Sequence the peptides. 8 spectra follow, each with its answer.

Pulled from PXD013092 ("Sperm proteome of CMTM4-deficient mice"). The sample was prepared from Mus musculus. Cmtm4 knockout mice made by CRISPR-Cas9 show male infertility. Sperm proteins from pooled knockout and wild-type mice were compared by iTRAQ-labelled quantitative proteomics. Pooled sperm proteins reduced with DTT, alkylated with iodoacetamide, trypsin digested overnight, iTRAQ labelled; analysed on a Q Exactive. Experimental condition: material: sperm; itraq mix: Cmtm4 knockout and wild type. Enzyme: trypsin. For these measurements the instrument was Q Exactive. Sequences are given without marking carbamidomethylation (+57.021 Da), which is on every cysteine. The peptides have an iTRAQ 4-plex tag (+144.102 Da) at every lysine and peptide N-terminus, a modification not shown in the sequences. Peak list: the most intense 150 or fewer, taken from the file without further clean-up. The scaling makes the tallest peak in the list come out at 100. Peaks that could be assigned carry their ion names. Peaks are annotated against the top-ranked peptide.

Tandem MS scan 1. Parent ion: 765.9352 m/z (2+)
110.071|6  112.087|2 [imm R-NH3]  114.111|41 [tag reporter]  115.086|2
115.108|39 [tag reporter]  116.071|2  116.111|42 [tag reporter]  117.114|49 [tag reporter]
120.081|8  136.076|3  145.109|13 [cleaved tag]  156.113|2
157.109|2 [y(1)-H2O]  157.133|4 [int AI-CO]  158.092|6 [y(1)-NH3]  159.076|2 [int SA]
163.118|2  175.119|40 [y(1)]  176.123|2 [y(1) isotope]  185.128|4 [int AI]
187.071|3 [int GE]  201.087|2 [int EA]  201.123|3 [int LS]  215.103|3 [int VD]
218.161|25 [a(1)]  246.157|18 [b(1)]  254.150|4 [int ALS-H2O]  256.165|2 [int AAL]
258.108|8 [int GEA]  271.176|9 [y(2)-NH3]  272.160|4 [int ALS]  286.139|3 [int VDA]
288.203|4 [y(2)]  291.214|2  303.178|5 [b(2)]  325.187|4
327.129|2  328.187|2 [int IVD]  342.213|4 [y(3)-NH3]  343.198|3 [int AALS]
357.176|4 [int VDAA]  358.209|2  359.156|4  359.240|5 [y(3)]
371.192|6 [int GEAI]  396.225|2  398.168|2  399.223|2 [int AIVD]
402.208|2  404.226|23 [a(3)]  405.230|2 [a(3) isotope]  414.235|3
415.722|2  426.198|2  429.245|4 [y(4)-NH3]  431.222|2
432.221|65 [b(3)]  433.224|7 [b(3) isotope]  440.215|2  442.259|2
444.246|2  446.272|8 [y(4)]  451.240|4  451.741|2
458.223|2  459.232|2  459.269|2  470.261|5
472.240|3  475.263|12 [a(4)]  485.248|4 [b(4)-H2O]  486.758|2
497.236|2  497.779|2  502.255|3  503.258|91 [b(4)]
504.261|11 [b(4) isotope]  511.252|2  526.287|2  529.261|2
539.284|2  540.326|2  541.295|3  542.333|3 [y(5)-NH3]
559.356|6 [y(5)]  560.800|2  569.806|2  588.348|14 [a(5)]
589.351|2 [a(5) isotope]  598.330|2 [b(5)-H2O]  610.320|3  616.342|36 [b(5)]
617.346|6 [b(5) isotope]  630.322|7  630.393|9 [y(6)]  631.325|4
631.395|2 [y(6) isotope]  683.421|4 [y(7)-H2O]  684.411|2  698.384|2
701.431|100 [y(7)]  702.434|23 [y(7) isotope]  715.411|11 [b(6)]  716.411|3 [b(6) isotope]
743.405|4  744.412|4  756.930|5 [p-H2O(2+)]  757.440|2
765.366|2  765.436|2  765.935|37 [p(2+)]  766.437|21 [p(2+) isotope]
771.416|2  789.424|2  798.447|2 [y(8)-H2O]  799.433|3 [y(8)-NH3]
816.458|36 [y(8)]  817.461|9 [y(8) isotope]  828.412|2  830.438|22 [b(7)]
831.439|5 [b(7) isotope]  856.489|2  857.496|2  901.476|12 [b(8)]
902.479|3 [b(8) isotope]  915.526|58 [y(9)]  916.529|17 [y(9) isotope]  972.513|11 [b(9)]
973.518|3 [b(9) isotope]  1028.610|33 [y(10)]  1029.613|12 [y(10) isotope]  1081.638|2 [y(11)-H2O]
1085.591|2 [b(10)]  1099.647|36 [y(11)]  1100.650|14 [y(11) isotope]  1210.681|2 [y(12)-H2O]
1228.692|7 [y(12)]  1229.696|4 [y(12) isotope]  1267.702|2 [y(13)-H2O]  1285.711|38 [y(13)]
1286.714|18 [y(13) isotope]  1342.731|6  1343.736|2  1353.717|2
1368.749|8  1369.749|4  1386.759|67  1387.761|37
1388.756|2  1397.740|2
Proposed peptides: {"TGEAIVDAALSALR": "99%"}
Mods: only the fixed ones
Molecular formula: C63[13C]3H115N18[15N]O22
Calculated mass: 1529.8535 Da
Error: +1.5 ppm
Cleavages seen: 13 of 13

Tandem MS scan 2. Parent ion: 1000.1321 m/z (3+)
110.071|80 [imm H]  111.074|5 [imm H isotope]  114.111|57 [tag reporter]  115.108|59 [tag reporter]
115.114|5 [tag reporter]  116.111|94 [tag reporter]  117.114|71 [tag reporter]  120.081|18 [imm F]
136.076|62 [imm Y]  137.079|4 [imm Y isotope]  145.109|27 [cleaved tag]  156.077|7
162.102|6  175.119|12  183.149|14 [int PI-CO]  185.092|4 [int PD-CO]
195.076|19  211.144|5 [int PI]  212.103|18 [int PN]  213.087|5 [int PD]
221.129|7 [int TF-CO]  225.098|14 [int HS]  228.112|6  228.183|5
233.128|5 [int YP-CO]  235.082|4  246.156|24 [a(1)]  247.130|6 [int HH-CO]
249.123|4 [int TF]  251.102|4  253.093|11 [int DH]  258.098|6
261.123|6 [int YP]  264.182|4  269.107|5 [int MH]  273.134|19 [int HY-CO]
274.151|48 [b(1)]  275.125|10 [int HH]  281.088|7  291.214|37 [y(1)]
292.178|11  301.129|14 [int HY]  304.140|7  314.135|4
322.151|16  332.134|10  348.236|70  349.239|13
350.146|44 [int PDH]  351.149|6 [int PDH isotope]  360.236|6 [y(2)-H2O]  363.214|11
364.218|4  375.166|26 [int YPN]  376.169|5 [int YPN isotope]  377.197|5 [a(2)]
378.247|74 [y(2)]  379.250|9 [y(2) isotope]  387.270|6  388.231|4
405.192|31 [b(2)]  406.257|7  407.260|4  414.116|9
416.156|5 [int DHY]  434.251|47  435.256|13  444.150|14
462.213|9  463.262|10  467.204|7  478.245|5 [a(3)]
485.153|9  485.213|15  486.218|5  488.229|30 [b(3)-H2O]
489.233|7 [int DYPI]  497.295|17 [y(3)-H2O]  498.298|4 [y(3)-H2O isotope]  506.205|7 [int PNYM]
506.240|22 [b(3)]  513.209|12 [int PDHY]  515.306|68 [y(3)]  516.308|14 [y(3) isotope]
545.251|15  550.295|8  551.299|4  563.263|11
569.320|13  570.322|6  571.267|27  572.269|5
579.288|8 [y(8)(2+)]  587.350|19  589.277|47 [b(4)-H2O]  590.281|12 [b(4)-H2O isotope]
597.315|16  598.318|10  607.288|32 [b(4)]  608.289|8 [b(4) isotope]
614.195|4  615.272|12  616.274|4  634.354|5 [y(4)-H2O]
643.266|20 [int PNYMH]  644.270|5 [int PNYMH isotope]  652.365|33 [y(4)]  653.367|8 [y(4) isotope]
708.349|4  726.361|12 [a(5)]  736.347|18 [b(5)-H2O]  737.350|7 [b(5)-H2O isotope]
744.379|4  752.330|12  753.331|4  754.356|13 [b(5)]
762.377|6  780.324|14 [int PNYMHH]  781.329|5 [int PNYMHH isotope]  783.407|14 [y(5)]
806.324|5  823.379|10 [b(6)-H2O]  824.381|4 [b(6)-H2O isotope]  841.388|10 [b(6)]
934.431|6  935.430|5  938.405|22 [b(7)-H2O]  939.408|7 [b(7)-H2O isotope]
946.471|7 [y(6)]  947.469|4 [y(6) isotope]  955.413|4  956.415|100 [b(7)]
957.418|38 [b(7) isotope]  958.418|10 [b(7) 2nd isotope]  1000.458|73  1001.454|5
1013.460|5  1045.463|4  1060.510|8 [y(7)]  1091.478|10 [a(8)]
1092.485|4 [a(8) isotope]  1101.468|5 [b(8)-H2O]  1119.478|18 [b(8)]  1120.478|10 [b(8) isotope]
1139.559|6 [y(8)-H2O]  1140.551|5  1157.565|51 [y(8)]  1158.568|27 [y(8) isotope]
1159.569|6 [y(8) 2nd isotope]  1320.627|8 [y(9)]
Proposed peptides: {"EMTTFSDYPIPDHYPNYMHHSK": "99%"}
Mods: only the fixed ones
Molecular formula: C130[13C]6H192N32[15N]2O39S2
Calculated mass: 2997.3669 Da
Error: +2.5 ppm
Cleavages seen: 17 of 21

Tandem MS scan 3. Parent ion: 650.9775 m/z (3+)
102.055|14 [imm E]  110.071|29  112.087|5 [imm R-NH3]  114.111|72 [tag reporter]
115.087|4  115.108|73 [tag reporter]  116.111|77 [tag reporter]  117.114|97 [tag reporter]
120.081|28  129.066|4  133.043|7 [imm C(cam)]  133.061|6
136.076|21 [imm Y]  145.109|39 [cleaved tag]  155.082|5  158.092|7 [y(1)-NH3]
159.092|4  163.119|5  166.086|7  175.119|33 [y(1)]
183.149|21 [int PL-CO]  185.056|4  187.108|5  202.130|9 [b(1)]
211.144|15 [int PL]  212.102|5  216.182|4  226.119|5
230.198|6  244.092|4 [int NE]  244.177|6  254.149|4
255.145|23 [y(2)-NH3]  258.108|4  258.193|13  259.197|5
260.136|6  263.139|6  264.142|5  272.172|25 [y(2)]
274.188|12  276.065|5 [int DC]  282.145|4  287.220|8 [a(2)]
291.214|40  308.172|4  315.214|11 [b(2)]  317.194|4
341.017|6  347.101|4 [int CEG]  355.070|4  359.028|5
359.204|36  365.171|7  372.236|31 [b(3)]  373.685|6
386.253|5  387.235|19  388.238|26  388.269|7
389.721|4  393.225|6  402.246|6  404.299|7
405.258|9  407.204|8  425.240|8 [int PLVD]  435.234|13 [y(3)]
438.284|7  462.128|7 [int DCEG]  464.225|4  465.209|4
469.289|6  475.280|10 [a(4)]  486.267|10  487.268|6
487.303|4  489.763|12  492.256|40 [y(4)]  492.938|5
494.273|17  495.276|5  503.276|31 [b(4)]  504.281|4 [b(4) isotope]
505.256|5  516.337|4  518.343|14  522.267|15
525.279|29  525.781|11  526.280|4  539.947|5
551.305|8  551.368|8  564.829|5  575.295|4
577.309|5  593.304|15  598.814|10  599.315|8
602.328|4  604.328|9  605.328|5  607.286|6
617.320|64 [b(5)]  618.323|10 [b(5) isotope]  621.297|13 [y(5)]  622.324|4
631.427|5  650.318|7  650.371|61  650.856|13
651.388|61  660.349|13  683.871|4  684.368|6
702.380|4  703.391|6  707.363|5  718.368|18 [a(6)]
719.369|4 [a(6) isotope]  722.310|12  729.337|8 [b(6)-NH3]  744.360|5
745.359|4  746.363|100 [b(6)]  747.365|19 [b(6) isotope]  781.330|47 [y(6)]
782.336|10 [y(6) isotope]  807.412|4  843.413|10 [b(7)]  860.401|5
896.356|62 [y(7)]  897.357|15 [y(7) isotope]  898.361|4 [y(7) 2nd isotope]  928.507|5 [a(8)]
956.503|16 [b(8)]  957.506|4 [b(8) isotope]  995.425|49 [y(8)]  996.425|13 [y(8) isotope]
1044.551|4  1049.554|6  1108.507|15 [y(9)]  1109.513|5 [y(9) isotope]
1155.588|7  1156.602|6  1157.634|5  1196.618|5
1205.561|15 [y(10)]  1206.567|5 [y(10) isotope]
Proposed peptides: {"GIGMNEPLVDCEGYPR": "99%"}
Mods: only the fixed ones
Molecular formula: C80[13C]3H131N22[15N]O27S2
Calculated mass: 1949.9097 Da
Error: +0.5 ppm
Cleavages seen: 15 of 15

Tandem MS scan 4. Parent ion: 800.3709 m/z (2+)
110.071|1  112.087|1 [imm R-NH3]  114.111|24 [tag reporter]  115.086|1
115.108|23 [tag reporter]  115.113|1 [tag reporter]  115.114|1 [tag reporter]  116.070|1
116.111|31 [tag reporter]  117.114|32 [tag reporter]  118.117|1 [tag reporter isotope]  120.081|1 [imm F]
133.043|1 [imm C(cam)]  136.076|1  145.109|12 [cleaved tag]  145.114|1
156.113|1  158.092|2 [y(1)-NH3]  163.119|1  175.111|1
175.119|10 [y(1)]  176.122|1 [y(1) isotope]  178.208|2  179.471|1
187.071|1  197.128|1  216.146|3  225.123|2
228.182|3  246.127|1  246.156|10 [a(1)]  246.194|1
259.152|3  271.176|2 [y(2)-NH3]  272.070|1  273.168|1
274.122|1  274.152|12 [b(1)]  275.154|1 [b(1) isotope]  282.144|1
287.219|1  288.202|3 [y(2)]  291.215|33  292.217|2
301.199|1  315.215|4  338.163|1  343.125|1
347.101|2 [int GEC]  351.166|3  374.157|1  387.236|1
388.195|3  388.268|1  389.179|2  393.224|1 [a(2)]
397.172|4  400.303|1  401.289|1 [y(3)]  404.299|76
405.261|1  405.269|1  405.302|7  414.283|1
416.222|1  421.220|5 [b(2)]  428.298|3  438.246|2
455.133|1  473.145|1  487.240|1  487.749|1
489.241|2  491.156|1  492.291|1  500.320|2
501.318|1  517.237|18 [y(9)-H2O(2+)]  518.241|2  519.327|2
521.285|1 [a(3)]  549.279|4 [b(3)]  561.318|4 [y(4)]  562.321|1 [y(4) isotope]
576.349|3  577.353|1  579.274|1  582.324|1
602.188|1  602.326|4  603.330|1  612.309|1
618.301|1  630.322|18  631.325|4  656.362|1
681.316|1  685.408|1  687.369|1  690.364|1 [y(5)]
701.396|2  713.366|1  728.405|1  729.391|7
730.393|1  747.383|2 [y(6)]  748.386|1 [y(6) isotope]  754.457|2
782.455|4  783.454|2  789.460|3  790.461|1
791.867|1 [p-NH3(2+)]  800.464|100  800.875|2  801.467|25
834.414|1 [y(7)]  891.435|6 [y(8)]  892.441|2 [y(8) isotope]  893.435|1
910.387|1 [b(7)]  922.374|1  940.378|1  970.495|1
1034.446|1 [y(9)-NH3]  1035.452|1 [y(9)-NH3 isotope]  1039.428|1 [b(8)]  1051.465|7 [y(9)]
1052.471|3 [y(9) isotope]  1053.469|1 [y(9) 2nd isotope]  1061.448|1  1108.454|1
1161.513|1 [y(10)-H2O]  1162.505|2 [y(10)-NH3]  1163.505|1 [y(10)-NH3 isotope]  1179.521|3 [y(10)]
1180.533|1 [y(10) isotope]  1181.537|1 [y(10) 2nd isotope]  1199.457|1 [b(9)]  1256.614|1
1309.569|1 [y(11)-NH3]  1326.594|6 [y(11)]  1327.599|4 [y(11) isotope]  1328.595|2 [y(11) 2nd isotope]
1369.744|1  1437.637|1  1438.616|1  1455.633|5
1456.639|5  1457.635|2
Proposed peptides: {"EFQCGSGECILR": "99%"}
Mods: only the fixed ones
Molecular formula: C63[13C]3H106N19[15N]O22S2
Calculated mass: 1598.7303 Da
Error: -1.9 ppm
Cleavages seen: 11 of 11

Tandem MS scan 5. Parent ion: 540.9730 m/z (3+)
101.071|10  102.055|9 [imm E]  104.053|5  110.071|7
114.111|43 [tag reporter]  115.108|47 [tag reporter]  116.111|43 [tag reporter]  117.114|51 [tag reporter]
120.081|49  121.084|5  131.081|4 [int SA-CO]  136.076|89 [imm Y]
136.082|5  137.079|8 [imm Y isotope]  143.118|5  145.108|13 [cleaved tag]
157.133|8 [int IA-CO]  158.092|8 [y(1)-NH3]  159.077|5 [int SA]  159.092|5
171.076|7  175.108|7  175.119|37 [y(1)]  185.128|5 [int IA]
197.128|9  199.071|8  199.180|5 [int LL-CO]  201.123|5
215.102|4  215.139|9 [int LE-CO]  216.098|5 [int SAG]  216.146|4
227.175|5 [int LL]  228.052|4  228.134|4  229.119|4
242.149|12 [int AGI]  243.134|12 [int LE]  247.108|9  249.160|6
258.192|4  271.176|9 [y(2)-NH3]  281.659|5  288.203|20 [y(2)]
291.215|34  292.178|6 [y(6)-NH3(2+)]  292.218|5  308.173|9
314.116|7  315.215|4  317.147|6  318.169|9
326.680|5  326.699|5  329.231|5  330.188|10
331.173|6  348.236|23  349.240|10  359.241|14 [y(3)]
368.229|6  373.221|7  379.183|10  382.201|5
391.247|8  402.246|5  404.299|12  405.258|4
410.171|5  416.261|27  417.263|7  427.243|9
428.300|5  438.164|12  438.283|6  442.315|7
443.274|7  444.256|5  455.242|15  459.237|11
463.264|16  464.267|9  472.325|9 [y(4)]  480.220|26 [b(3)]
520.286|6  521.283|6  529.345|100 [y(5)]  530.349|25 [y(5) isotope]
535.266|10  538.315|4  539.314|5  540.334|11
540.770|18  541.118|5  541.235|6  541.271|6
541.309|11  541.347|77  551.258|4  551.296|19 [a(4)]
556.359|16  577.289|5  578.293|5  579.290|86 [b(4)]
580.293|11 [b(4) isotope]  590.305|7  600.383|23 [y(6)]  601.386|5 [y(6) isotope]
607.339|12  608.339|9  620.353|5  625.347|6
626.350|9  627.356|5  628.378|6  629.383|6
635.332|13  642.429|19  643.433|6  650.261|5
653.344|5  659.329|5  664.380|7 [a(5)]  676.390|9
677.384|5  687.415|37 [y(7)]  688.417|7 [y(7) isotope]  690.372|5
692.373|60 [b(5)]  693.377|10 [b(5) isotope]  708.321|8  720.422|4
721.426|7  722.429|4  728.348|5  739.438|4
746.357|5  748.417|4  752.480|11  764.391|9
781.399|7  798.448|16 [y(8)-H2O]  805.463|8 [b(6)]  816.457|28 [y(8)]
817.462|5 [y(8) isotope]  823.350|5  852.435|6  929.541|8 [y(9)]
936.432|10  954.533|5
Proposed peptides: {"DYGVLLESAGIALR": "99%"}
Mods: only the fixed ones
Molecular formula: C70[13C]3H121N18[15N]O22
Calculated mass: 1619.9005 Da
Error: -2.0 ppm
Cleavages seen: 11 of 13

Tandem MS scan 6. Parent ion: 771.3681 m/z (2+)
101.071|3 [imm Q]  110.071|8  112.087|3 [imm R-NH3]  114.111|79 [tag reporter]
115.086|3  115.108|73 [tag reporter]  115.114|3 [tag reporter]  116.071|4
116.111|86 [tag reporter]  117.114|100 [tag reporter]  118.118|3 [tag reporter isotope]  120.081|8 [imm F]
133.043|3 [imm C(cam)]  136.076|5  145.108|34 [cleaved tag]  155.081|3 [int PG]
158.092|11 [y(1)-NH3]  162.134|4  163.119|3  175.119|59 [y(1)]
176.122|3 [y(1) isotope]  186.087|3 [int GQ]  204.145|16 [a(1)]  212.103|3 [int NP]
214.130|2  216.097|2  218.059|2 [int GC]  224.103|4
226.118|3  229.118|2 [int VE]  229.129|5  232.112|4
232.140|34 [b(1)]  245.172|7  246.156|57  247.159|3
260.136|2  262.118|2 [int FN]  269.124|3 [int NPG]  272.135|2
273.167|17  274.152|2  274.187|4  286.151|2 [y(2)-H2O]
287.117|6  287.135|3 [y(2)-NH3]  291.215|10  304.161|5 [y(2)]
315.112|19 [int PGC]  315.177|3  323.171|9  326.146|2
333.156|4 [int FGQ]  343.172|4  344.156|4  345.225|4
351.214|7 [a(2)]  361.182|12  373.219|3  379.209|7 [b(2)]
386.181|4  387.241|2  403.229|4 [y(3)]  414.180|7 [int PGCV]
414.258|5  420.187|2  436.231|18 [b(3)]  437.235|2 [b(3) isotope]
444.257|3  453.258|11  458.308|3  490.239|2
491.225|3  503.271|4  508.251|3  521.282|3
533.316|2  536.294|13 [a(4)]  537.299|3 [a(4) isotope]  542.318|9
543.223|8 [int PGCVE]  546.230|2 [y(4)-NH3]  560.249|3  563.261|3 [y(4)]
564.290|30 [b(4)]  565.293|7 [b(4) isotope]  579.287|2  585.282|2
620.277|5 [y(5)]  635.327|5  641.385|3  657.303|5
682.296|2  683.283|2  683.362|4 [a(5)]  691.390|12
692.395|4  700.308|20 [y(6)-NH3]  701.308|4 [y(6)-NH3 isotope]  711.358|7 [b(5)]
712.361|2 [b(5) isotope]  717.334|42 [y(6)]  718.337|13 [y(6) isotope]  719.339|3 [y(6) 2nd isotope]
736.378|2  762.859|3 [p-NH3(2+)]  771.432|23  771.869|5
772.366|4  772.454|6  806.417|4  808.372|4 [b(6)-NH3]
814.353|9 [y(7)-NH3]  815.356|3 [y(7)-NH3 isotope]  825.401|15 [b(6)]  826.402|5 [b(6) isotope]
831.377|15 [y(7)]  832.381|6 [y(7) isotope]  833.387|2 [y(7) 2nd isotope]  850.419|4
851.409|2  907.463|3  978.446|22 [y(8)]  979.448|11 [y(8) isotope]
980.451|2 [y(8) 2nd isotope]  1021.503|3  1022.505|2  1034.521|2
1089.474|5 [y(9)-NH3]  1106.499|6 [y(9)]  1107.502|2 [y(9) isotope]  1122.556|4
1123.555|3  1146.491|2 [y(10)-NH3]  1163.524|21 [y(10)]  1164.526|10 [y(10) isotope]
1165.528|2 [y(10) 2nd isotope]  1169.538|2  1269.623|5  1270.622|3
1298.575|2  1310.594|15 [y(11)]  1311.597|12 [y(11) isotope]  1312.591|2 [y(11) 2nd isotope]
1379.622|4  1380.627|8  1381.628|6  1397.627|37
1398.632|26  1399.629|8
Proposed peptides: {"SFGQFNPGCVER": "99%"}
Mods: only the fixed ones
Molecular formula: C64[13C]3H100N19[15N]O20S
Calculated mass: 1540.7214 Da
Error: +0.1 ppm
Cleavages seen: 11 of 11

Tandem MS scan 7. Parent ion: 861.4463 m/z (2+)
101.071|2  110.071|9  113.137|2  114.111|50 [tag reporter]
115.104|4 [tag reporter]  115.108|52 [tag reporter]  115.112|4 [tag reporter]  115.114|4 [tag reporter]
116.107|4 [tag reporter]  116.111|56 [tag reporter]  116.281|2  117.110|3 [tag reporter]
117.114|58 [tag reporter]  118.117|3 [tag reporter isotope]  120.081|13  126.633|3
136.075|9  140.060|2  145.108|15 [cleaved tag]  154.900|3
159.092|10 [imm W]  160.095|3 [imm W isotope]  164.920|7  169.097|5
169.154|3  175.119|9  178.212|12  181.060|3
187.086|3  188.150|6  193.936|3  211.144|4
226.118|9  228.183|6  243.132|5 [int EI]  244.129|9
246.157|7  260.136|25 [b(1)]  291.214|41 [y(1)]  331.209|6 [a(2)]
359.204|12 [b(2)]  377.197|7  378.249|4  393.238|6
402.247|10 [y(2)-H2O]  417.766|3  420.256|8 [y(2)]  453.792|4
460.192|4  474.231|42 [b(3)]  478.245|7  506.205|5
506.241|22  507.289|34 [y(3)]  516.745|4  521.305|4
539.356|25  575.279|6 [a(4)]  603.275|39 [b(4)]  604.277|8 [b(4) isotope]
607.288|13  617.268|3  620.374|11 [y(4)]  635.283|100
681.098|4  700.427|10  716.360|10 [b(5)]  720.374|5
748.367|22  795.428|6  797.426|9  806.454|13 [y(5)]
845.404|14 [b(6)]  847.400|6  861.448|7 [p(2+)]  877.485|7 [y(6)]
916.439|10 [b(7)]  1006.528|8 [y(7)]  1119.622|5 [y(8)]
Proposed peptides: {"DVDEIEAWISEK": "99%"}
Mods: only the fixed ones
Molecular formula: C71[13C]6H120N16[15N]2O26
Calculated mass: 1720.8763 Da
Error: +1.0 ppm
Cleavages seen: 11 of 11

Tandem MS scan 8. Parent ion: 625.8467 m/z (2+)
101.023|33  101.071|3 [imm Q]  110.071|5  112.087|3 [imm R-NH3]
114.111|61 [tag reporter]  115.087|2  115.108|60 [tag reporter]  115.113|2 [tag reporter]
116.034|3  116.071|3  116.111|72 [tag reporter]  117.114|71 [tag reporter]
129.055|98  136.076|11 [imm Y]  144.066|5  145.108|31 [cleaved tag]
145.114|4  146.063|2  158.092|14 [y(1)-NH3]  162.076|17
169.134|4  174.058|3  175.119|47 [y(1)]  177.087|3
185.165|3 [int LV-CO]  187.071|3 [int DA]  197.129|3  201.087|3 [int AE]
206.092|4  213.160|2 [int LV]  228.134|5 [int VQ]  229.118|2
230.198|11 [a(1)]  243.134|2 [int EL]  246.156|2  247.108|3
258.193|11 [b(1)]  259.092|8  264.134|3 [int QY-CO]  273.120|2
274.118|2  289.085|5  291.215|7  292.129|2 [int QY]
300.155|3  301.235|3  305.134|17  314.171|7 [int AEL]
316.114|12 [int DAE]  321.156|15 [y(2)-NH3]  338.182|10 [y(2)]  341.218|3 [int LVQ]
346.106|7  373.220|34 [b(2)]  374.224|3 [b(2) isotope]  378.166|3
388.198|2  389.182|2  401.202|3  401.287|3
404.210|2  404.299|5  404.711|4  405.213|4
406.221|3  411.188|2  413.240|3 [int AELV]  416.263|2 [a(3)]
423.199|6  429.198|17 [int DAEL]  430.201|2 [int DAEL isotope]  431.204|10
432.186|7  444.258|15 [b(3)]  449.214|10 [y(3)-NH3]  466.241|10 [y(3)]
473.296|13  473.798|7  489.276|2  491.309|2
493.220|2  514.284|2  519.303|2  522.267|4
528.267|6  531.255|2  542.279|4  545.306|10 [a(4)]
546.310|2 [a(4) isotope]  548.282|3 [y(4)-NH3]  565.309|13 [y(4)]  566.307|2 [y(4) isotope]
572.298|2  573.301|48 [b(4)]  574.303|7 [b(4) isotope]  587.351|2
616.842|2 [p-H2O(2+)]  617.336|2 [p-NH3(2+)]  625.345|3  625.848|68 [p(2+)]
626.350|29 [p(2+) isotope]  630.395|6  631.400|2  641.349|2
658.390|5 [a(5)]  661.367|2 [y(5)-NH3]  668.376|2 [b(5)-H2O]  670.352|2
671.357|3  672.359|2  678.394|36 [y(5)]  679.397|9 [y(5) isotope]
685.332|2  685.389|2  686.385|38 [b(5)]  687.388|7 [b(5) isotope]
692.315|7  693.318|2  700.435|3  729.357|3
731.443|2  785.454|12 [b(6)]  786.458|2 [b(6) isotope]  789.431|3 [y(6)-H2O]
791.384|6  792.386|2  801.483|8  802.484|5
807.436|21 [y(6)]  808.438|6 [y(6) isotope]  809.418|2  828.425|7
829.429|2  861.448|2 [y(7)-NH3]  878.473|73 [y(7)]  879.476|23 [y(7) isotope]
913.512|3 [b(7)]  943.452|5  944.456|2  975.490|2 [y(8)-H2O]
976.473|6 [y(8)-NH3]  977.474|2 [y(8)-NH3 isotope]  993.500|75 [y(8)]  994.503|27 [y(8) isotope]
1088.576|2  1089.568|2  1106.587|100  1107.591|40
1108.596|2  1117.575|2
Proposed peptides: {"LDAELVQYR": "99%"}
Mods: only the fixed ones
Molecular formula: C53[13C]3H91N14[15N]O17
Calculated mass: 1249.6788 Da
Error: +0.0 ppm
Cleavages seen: 8 of 8